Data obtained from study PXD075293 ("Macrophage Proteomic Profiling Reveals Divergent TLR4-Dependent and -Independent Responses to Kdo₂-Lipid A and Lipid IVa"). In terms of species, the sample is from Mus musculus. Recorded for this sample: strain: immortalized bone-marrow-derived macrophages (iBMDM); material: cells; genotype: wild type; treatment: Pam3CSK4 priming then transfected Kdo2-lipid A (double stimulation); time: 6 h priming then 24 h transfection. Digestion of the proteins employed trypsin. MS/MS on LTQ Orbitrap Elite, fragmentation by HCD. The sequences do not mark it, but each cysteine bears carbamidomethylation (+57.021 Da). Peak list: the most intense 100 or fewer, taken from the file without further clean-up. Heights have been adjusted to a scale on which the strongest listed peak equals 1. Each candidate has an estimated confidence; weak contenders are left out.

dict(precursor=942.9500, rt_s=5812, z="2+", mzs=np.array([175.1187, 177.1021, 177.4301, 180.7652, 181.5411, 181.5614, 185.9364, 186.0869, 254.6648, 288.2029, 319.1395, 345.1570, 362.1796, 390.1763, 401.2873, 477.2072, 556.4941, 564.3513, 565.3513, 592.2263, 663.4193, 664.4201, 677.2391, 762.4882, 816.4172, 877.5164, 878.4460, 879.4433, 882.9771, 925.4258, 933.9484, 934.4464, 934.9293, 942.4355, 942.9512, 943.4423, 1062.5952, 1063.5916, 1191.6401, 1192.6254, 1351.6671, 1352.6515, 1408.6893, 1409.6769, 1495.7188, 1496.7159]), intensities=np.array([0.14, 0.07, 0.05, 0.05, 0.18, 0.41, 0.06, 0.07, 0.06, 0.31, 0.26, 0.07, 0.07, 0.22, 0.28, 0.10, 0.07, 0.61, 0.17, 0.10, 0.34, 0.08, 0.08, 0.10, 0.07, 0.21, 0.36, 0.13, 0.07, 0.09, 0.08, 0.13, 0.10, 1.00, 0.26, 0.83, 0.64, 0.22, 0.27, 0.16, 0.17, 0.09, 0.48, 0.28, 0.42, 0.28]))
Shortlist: {"GFNASGCEGQDVVYLLR": 0.99}
Modifications: only the fixed ones
Elemental formula: C81H125N23O27S
Mass error: +1.0 ppm
Intensity explained: 59%
Cleavages seen: 13 of 16
Protein: Hexokinase-3 (Hk3, Q3TRM8)
Residues: 627-643
Observed mass: 1883.885 Da
Order not fixed by the main ion series: G1-N3, G9-Q10
Fragment assignments: {"175.12": "y1", "288.20": "y2", "401.29": "y3", "564.35": "y4", "663.42": "y5", "762.49": "y6", "877.52": "y7", "1062.60": "y9", "1191.64": "y10", "1351.67": "y11", "1408.69": "y12", "1495.72": "y13", "319.14": "b3", "390.18": "b4", "477.21": "b5", "677.24": "b7-NH3", "177.10": "a2", "362.18": "a4", "933.95": "p-H2O++", "942.95": "p++", "186.09": "NA internal", "565.35": "y4 isotope", "664.42": "y5 isotope", "934.45": "p-H2O++ isotope", "1063.59": "y9 isotope", "1496.72": "y13 isotope"}